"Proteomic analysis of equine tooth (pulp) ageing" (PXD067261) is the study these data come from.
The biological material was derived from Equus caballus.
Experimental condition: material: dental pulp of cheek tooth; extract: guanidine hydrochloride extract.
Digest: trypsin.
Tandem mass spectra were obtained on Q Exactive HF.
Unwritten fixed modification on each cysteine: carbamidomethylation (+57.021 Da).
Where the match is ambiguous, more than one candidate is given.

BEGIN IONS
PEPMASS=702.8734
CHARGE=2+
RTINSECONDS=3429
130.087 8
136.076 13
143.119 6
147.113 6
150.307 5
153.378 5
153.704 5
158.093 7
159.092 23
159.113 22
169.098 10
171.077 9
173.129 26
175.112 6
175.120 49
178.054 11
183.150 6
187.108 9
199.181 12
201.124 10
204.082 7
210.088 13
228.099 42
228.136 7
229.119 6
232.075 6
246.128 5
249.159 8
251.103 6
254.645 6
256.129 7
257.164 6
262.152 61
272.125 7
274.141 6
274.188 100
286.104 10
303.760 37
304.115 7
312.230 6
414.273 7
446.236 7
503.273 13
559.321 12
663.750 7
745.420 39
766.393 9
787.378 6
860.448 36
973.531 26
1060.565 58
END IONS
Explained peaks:
  175.12 y1 +R
  274.19 y2 +V
  446.24 y4 +GD
  559.32 y5 +L
  745.42 y7 +SV
  860.45 y8 +D
  973.53 y9 +L
  1060.57 y10 +S
  158.09 y1-NH3
  257.16 y2-NH3
  228.10 b3-H2O
  159.11 int SV-CO
  169.10 int SV-H2O
  173.13 int SL-CO
  187.11 int SV
  201.12 int SL
  229.12 int LD
  256.13 int SSV-H2O
  272.13 int GDV
  274.14 int SSV
Peptide call: ASSVSLDSVLGDVR
Estimated confidence: almost certain, 99%
Modified residues: none | Matched intensity: 59% | Bond coverage: 8 of 13 | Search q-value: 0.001 | Residues whose order the peaks leave open: A1-V4, S8-V9, G11-D12